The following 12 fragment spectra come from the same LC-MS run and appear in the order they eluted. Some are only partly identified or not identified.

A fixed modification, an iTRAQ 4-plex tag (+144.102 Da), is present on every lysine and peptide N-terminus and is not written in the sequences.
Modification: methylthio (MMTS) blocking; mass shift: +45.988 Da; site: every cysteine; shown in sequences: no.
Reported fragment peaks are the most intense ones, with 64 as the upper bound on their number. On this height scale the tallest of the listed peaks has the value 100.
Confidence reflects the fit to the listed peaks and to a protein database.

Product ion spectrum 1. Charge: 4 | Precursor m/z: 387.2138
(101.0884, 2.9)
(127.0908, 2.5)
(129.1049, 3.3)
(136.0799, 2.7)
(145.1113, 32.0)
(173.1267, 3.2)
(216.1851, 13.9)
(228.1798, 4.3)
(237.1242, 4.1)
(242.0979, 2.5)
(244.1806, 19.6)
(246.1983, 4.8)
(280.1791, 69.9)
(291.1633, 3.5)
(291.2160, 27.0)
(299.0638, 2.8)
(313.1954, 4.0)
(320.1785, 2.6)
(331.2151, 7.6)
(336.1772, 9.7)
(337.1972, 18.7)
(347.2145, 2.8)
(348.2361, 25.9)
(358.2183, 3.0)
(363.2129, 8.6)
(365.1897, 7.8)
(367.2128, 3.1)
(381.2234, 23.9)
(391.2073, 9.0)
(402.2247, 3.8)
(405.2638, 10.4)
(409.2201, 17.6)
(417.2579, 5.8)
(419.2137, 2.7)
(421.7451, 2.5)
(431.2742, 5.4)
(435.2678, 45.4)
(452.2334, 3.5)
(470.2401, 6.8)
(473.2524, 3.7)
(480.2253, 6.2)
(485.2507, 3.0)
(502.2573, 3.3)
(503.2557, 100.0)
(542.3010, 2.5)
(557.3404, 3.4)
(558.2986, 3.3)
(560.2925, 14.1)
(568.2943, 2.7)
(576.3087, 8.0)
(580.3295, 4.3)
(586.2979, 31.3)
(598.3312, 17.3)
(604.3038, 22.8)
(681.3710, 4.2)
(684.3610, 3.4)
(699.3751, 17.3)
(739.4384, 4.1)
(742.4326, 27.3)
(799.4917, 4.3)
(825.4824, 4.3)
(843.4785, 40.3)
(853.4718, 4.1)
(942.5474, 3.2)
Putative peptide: no peptide assigned
Measured neutral mass: 1544.826 Da

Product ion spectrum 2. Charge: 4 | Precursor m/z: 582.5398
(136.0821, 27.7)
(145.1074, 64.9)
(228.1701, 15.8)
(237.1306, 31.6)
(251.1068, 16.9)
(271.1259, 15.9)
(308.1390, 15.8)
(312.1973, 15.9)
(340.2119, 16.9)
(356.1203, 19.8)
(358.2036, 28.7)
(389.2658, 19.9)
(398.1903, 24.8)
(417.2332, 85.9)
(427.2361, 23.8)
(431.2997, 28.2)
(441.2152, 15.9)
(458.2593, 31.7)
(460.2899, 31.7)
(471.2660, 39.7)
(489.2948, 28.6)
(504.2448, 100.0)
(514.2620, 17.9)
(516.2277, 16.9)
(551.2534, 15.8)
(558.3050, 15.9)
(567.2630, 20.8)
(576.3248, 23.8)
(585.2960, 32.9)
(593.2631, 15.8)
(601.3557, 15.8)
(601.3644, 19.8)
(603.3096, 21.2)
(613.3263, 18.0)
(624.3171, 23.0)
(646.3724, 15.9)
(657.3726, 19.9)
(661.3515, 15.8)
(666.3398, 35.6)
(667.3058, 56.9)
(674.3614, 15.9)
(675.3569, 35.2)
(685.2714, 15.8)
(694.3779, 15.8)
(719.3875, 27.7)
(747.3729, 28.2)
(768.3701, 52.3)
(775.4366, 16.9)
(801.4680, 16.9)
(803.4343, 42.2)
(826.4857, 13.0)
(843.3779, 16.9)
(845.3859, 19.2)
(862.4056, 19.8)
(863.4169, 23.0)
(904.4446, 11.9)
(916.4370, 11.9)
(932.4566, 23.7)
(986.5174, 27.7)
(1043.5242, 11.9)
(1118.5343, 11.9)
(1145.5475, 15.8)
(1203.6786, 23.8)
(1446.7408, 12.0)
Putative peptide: VTGSSGNDAKGSPITYSGGARG
Confidence in the match: fairly high, 90%
Molecular formula: C91[13C]6H159N29[15N]2O35; Explained intensity: 30%; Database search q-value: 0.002; Measured neutral mass: 2326.130 Da
Assignments: whole tag 145.1074; b(4)-H2O 471.2660; y(6) 504.2448; b(5)-H2O 558.3050; b(12)-H2O++ 666.3398; y(7) 667.3058; b(12)++ 675.3569; b(7) 747.3729; y(8) 768.3701; b(8)-NH3 845.3859; b(8) 862.4056; b(13) 1446.7408

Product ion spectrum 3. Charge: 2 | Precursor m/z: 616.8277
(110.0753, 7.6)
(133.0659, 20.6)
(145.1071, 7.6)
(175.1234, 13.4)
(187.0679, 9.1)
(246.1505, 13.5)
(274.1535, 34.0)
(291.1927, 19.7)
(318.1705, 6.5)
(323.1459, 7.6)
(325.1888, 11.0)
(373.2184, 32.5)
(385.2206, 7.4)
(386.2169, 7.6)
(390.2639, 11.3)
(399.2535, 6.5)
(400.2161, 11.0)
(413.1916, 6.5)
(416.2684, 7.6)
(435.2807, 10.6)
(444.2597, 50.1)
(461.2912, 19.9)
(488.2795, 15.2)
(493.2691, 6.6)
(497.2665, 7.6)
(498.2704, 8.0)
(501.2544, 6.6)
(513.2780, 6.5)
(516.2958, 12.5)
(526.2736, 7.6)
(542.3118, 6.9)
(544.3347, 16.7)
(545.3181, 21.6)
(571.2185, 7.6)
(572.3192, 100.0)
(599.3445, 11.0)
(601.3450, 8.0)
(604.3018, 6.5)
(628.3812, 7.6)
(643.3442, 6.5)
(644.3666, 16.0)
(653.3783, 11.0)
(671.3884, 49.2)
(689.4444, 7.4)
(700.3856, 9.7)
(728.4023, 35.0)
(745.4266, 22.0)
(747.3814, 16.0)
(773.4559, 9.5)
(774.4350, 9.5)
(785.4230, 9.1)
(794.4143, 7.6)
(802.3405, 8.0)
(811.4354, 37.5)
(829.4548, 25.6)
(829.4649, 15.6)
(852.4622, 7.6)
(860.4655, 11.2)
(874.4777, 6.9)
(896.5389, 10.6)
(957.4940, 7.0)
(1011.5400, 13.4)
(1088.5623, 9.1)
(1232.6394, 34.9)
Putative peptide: IDDLLDQTR
Confidence in the match: low, 50%
Other candidates: other - low, 50%
Measured neutral mass: 1231.641 Da
Assignments: b(2) 373.2184; y(3)-H2O 386.2169; y(6)-NH3 728.4023; y(6) 745.4266; b(6)-H2O 811.4354; b(6) 829.4548; b(7) 957.4940

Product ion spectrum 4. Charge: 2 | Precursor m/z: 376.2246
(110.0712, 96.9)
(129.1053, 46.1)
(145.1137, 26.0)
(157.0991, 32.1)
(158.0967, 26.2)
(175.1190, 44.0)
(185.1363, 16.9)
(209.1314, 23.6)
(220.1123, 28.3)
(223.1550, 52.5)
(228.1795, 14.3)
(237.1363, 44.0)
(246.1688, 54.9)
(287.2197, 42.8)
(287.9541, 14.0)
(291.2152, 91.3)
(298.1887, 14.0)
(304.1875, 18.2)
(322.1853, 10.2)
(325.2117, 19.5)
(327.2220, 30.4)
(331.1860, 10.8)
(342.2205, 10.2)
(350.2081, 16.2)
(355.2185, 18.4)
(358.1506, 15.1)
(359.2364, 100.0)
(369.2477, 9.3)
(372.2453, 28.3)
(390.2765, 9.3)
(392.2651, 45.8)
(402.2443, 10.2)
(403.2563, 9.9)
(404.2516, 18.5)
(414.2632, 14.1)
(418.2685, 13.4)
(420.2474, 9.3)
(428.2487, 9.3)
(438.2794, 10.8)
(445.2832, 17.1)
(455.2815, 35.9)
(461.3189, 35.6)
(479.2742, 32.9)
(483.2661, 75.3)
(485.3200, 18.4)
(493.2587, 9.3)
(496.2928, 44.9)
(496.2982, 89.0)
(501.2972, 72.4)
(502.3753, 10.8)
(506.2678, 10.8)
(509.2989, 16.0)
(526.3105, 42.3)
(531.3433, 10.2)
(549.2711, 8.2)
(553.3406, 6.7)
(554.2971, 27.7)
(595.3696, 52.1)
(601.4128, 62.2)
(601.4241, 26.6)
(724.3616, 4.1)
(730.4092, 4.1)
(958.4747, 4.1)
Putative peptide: no confident match
Measured neutral mass: 750.435 Da

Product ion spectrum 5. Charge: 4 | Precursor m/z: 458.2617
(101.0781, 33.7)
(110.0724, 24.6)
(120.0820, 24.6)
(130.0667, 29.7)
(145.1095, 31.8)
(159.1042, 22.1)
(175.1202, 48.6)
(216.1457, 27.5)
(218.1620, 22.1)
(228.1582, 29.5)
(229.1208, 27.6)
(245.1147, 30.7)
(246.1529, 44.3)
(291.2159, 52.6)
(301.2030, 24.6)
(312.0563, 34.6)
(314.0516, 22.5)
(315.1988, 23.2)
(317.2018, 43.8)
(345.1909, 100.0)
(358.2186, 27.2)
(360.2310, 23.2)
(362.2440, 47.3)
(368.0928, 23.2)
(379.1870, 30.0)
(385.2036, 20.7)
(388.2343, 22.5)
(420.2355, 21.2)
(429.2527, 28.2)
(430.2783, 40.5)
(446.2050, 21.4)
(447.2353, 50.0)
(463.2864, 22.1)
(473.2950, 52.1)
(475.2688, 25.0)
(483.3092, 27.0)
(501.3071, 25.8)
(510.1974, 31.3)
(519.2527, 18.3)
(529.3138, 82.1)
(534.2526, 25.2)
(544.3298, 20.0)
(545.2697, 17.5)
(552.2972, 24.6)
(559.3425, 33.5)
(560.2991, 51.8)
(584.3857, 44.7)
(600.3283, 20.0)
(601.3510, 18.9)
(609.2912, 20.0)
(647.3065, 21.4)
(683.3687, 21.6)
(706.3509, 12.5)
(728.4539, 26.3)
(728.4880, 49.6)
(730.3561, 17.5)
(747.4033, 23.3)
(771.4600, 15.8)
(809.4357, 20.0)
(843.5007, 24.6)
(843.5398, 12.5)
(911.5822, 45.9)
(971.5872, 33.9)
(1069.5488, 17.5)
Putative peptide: AELAAQMQDKPLAR
Confidence in the match: medium, 70%
Other candidates: other - very low, 30%
Measured neutral mass: 1829.018 Da
Assignments: whole tag 145.1095; y(1) 175.1202; b(1) 216.1457; y(2) 246.1529; b(2) 345.1909; a(3) 430.2783; b(4) 529.3138; y(5) 728.4880; y(6) 843.5007; y(7) 971.5872

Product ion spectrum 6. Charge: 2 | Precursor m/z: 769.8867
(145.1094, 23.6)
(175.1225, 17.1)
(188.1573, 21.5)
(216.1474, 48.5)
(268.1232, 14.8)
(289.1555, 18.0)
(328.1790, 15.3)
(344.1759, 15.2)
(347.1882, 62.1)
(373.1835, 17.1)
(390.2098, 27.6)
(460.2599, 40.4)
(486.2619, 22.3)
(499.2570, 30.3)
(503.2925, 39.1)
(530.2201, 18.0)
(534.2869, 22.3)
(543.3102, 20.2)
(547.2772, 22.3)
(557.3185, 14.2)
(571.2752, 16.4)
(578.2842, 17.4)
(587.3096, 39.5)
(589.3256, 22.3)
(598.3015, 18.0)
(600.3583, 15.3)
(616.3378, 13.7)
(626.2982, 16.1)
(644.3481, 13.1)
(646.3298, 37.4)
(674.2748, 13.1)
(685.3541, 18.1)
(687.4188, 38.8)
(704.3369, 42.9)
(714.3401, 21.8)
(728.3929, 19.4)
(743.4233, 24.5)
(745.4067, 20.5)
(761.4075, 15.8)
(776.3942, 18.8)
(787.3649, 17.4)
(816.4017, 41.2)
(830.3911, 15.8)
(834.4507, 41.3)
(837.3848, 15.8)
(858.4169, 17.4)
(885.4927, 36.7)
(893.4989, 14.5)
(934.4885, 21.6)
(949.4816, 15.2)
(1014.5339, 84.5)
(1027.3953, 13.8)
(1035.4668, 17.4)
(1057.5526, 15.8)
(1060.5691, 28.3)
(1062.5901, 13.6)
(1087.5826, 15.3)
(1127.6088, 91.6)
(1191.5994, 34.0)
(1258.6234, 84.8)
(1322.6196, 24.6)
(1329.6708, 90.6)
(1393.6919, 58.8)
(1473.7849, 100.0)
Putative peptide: unknown
Measured neutral mass: 1537.759 Da
Some peaks fit a peptide that may have been co-isolated: AMLEDM(ox)AILTGGR (2+, m/z 769.39): b(2) 347.1882; y(4) 390.2098; y(5) 503.2925; y(7) 687.4188; b(5) 704.3369; y(8) 834.4507; y(9) 949.4816; y(11) 1191.5994

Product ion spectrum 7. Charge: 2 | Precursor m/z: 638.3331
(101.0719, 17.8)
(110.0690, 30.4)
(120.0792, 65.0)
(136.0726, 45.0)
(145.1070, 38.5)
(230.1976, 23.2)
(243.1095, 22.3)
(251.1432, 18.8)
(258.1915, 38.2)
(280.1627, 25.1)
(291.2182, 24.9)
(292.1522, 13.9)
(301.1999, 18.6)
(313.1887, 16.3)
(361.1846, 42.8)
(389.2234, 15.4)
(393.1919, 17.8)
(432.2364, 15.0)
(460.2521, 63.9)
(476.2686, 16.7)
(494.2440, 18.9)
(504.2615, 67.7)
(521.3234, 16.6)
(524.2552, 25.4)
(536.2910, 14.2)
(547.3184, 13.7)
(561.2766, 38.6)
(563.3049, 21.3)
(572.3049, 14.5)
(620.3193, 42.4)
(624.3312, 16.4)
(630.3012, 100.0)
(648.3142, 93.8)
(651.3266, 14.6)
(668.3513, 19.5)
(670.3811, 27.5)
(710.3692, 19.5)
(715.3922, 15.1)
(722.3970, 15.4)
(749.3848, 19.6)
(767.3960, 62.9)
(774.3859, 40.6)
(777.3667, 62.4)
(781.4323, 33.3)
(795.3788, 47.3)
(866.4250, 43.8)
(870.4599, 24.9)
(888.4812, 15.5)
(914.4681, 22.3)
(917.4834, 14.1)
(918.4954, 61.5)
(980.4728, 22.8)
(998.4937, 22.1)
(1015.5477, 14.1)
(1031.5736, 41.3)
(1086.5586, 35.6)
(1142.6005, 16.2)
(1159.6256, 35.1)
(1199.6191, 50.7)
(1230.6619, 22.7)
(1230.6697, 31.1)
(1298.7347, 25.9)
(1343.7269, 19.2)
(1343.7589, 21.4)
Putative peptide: unidentified
Measured neutral mass: 1274.652 Da

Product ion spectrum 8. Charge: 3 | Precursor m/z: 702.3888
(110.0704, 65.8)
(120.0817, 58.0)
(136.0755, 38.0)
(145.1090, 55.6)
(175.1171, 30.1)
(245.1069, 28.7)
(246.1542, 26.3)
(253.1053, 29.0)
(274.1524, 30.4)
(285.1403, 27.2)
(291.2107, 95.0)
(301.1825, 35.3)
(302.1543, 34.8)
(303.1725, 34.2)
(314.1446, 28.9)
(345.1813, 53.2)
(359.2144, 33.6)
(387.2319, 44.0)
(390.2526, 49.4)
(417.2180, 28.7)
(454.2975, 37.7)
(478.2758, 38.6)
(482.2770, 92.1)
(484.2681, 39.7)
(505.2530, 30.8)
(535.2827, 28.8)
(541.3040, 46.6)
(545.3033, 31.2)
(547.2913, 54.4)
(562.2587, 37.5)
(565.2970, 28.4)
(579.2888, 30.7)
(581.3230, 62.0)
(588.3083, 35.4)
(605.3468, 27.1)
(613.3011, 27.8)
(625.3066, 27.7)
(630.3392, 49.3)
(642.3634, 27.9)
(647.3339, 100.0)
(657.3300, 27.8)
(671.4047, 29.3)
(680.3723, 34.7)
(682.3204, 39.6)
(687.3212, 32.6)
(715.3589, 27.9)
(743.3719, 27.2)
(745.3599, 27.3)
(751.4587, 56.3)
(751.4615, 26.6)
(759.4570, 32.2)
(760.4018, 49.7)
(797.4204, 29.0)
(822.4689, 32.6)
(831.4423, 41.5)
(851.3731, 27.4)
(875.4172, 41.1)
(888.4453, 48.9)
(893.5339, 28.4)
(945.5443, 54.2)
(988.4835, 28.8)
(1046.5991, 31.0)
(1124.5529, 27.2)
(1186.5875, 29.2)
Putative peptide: no peptide assigned
Measured neutral mass: 2104.145 Da

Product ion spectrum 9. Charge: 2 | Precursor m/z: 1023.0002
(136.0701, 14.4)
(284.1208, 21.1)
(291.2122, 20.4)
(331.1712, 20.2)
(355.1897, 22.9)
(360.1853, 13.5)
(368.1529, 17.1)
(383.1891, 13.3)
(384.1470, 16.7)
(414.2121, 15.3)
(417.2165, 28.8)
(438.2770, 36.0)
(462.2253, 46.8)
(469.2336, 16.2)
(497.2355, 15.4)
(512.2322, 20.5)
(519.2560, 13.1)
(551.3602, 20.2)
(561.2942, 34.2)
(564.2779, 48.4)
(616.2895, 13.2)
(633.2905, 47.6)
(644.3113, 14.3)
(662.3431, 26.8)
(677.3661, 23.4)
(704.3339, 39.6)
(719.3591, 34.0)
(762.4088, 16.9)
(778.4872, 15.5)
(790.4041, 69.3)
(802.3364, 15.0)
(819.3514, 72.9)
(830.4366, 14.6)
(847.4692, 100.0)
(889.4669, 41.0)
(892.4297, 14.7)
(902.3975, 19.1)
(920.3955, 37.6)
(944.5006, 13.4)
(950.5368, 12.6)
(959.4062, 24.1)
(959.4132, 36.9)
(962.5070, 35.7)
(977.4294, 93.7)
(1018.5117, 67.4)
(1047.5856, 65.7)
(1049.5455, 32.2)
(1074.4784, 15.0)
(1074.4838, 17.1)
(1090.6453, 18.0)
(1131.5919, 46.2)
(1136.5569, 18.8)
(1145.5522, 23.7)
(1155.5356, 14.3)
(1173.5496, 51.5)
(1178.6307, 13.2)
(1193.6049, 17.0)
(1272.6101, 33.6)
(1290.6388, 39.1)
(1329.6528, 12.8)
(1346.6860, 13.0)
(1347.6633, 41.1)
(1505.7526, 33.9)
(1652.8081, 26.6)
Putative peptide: unidentified
Measured neutral mass: 2043.986 Da
Some peaks fit a peptide that may have been co-isolated: TTDVTGAVELPEGVEM(ox)VMPGDNILFK (3+, m/z 1022.84): y(1) 291.2122; b(5) 662.3431; b(7) 790.4041; y(7) 950.5368; b(9) 1018.5117; y(9) 1178.6307

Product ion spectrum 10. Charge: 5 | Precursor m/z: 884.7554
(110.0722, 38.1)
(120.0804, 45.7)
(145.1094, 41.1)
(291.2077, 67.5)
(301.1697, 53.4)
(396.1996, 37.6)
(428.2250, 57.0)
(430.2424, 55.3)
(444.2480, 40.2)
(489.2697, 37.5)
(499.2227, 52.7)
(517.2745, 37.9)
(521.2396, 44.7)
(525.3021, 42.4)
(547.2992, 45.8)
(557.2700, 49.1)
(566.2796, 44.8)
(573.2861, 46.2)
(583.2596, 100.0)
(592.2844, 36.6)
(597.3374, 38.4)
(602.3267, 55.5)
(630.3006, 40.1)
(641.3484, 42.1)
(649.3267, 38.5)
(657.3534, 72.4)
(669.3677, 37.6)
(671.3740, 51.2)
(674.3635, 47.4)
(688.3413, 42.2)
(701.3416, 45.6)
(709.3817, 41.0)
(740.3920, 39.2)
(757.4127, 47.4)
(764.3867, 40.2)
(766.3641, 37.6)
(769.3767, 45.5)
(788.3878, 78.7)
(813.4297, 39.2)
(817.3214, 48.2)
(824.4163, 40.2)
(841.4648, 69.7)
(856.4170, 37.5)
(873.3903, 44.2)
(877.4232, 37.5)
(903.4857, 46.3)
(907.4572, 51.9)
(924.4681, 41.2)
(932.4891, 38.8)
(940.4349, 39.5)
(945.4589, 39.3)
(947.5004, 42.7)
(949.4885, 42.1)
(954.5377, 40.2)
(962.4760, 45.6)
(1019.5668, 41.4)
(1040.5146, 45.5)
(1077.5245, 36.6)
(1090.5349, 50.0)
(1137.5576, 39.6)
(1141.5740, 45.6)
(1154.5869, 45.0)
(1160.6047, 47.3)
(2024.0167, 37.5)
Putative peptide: no confident match
Measured neutral mass: 4418.741 Da

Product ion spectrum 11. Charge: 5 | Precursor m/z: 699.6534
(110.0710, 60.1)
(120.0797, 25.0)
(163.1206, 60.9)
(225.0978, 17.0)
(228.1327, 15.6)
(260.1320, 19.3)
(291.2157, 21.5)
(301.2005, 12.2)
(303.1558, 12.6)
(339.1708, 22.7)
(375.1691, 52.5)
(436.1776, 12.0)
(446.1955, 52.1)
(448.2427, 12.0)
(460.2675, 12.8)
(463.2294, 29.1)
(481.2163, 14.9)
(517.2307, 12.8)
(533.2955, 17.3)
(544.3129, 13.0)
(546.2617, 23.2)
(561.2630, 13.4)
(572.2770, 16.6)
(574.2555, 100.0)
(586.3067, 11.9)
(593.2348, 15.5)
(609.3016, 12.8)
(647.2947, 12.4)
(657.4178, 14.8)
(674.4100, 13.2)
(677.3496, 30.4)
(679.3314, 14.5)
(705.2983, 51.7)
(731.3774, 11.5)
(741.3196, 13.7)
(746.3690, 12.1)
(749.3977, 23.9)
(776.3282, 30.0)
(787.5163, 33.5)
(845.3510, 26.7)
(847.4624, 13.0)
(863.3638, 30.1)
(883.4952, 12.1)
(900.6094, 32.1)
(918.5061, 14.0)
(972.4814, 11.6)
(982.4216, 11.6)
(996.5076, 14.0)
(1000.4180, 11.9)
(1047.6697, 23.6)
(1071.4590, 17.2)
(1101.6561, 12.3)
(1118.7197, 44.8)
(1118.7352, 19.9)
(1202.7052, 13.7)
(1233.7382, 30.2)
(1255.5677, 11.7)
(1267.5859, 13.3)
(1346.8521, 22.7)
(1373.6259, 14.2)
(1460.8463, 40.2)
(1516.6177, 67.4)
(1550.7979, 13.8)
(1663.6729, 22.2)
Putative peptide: unidentified
Measured neutral mass: 3493.231 Da

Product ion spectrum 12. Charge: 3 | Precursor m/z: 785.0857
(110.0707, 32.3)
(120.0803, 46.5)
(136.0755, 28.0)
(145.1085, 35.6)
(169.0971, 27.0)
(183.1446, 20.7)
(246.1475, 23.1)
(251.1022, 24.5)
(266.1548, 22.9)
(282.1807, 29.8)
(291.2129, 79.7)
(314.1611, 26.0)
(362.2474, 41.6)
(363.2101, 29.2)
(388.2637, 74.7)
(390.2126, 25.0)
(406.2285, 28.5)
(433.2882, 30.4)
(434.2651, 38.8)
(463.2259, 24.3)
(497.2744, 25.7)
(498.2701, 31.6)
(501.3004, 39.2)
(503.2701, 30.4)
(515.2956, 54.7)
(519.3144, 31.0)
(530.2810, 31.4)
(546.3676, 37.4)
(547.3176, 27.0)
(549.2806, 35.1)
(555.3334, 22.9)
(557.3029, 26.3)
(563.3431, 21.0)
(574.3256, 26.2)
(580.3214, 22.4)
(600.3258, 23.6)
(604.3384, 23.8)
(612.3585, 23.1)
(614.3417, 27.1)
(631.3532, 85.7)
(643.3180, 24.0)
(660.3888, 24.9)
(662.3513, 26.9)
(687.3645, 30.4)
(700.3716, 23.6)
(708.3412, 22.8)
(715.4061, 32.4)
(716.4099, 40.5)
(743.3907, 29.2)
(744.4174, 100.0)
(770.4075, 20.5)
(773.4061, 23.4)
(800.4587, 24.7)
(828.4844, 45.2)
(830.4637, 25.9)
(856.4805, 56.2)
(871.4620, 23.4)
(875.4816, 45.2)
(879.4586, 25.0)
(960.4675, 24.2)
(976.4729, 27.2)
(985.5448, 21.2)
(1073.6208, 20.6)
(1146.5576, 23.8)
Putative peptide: none found
Measured neutral mass: 2352.235 Da

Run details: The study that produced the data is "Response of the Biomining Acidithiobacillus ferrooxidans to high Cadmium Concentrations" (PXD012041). Source organism: Acidithiobacillus ferrooxidans ATCC 53993. Sample conditions: strain: ATCC 53993; material: cells; itraq mix: control (114), adapted to 100 mM CdSO4 (115), 60 min shock in 75 mM CdSO4 (116). Proteins were cut into peptides with trypsin. The mass spectrometer used for acquisition was TripleTOF 5600.